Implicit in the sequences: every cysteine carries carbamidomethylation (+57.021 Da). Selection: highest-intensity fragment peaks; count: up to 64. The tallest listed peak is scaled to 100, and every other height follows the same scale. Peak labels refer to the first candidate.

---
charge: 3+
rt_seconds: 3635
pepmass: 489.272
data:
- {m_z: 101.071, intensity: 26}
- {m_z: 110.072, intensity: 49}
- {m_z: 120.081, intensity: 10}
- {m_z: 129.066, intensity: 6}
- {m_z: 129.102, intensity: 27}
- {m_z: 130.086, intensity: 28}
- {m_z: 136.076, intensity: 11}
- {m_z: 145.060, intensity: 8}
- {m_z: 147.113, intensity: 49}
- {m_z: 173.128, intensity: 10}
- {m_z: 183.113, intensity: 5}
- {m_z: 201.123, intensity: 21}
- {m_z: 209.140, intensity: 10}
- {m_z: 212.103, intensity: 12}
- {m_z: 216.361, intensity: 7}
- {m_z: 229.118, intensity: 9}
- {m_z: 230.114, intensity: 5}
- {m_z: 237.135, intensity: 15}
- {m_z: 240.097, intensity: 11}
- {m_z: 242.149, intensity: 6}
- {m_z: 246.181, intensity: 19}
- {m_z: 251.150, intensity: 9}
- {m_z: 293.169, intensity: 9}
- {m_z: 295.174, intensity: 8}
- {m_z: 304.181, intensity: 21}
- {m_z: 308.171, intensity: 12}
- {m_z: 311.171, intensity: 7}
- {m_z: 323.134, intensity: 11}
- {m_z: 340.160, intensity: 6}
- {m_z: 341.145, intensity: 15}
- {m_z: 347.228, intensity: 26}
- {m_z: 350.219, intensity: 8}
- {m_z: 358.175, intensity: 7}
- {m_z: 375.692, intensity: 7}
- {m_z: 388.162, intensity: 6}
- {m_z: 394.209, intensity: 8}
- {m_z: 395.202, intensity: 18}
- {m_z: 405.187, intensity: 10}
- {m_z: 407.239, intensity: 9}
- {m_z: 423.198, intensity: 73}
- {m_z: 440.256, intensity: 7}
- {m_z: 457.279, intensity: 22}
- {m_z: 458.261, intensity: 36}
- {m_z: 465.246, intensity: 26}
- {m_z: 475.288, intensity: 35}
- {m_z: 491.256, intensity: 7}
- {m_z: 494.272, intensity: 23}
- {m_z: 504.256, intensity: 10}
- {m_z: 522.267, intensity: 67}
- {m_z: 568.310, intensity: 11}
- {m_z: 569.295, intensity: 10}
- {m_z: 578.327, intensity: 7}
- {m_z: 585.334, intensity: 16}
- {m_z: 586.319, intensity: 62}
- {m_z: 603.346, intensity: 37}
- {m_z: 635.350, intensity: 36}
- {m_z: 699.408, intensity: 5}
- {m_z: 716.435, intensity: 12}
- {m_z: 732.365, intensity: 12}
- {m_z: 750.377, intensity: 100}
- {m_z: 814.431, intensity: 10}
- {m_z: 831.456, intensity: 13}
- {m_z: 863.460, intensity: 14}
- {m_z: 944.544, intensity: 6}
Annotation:
- y1, 147.113
- y2, 246.181
- y3, 347.228
- y4, 475.288
- y5, 603.346
- y6, 716.435
- y7, 831.456
- y8, 944.544
- b4, 423.198
- b4(2+), 212.103
- b5, 522.267
- b6, 635.350
- b7, 750.377
- b7(2+), 375.692
- b8, 863.460
- y1-H2O, 129.102
- y1-NH3, 130.086
- y4-H2O, 457.279
- y4-NH3, 458.261
- y5-H2O, 585.334
- y5-NH3, 586.319
- y5-H2O(2+), 293.169
- y6-NH3, 699.408
- y7-NH3, 814.431
- b4-H2O, 405.187
- b5-H2O, 504.256
- b7-H2O, 732.365
- a2, 145.060
- a4, 395.202
- a5, 494.272
- int TV-CO, 173.128
- int TV-H2O, 183.113
- int TV, 201.123
- int HV-CO, 209.140
- int ID, 229.118
- int QT, 230.114
- int HV, 237.135
- int LQ, 242.149
- int IH, 251.150
- int GIH, 308.171
- int IHV, 350.219
- int GIHV, 407.239
- int HVID, 465.246
- imm. Q, 101.071
- imm. H, 110.072
Best hit: N(+0.98)GIHVIDLQQTVK (prob. 98%)
Modifications: deamidation on N1 | Molecular formula: C64H108N18O21 | Bonds covered: 9 of 12 | Source protein: Small ribosomal subunit protein uS2 (rpsB, Q8DS11) | Observed mass: 1464.794 Da

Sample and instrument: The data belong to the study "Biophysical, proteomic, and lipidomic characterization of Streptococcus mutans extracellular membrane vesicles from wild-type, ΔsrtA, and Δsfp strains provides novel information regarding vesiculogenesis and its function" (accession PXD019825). The sample was obtained from Streptococcus mutans serotype C. Recorded for this sample: material: cytoplasmic membrane; medium: Terleckyj defined medium; genotype: wild type. The proteins were cleaved with trypsin. MS/MS acquired on Q Exactive HF.